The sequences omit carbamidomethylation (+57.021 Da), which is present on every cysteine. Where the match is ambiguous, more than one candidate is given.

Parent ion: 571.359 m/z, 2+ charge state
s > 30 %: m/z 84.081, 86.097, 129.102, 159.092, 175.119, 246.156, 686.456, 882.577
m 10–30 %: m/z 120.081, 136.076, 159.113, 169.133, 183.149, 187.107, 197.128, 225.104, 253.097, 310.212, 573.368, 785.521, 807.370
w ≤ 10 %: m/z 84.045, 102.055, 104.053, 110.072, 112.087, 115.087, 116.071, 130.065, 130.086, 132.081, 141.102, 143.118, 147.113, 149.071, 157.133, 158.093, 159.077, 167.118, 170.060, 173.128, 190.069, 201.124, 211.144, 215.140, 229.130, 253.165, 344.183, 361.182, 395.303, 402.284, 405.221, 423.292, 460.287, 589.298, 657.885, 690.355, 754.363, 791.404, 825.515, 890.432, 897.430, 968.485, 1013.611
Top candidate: KMPVIILTAR [0.50] or KMPVILLTAR [0.50]
The sequence fits with Ile and with Leu.
Neutral mass: 1140.703 Da
Labelled peaks for the leading candidate: 175.119 [y1]; 246.156 [y2]; 460.287 [y4]; 573.368 [y5]; 686.456 [y6]; 785.521 [y7]; 882.577 [y8]; 1013.611 [y9]; 158.093 [y1-NH3]; 229.130 [y2-NH3]; 310.212 [internal PVI]; 84.081 [imm(K-NH3)]; 86.097 [imm(L/I)]; 104.053 [imm(M)]; 112.087 [imm(R-NH3)]

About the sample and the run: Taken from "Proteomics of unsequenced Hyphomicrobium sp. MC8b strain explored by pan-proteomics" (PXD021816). This one is from Hyphomicrobium sp. MC8b. Peptides were generated by digestion with trypsin. Acquired on Q Exactive HF.